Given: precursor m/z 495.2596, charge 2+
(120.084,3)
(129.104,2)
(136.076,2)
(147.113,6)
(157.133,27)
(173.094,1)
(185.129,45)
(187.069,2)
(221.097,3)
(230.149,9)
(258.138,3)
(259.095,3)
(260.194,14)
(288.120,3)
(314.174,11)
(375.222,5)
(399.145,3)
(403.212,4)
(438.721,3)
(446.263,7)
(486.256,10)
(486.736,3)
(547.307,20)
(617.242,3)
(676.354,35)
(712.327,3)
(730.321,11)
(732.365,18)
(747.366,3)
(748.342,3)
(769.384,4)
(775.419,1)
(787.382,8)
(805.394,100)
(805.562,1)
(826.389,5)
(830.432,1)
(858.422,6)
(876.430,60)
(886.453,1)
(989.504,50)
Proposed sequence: LAEETADIK
Conf.: 0.99
Precursor error: -3.1 ppm
Intensity explained: 76%
Bonds covered: 8 of 8
Residues whose order the peaks leave open: none
Matched peaks: 147.11 = y1, 260.19 = y2, 375.22 = y3, 446.26 = y4, 547.31 = y5, 676.35 = y6, 805.39 = y7, 876.43 = y8, 438.72 = y8^2+, 185.13 = b2, 314.17 = b3, 730.32 = b7, 129.10 = y1-H2O, 787.38 = y7-H2O, 858.42 = y8-H2O, 712.33 = b7-H2O, 157.13 = a2, 486.26 = parent-H2O^2+, 173.09 = internal TA, 259.10 = internal EE, 288.12 = internal TAD

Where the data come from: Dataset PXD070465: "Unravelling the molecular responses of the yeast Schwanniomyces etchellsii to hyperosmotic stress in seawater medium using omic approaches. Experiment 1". Conditions of this sample: organism: Schwanniomyces etchellsii; strain: CECT 11406; material: yeast cells. Protein cleavage by trypsin. The instrument used was TripleTOF 6600+.